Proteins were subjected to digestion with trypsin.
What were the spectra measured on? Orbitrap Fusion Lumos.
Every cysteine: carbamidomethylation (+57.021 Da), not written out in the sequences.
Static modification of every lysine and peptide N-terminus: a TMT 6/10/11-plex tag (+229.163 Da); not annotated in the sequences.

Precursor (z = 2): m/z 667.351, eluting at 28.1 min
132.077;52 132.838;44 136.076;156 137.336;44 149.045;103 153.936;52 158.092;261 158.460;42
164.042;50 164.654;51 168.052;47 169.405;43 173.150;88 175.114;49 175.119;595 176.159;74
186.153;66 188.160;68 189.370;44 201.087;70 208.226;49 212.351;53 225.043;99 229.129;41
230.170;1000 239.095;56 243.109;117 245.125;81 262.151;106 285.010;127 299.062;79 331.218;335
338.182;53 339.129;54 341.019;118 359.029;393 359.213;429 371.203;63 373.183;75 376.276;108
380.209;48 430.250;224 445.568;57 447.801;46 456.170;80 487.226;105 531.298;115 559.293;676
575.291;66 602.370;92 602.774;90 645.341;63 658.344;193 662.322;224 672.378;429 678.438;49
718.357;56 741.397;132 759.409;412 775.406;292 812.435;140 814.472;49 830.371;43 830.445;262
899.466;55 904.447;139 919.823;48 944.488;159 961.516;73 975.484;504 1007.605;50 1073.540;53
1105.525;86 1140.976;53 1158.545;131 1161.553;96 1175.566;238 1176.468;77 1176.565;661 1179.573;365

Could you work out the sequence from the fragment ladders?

From precursor m/z 667.351 and charge 2+, the neutral mass comes to 1332.687 Da.

y-ion ladder, read starting at the C-terminus, from H2O plus a proton (19.018):
y1 175.119: +156.101 = R
y2 262.151: +87.032 = S
y(n) 575.291: +313.140 = a gap of unknown composition
y(n) 662.322: +87.031 = S
y(n) 775.406: +113.084 = L/I
y(n) 904.447: +129.041 = E
y(n) 975.484: +71.037 = A
Gap from the last y ion to MH+: 358.21 = E with the terminal +229.16

b ladder (N-terminus first), start = proton (1.007):
b1 359.213: +358.206 = E with the terminal +229.16
b2 430.250: +71.037 = A
b3 559.293: +129.043 = E
b4 672.378: +113.085 = L/I
b5 759.409: +87.031 = S
b6 830.445: +71.036 = A
b7 944.488: +114.043 = N
Spacing between the final b ion and MH+ minus water: 371.20 = a gap of unknown composition

The complement of y 262.151 lies 128.06 from b 944.488: Q

EAELSANQSR is the matched peptide, and its calculated mass is 1332.684 Da. The masses do not tell L from I, so that choice is not read from the ladders.

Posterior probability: 0.99
Annotated peaks:
ion	m/z
tag ion	230.17
b3	559.29
y1	175.12
y9	975.48
b4	672.38
b1	359.21
b5	759.41
a1	331.22
y7	775.41
b6	830.45
y1-17	158.09
b2	430.25
y6	662.32
precursor-18^2	658.34
b7	944.49
b6-18	812.44
y8	904.45
b5-18	741.40
NQ internal	243.11
a3	531.30
y2	262.15
y4-17	487.23
y2-17	245.13
y3-17	373.18
AE internal	201.09
y5	575.29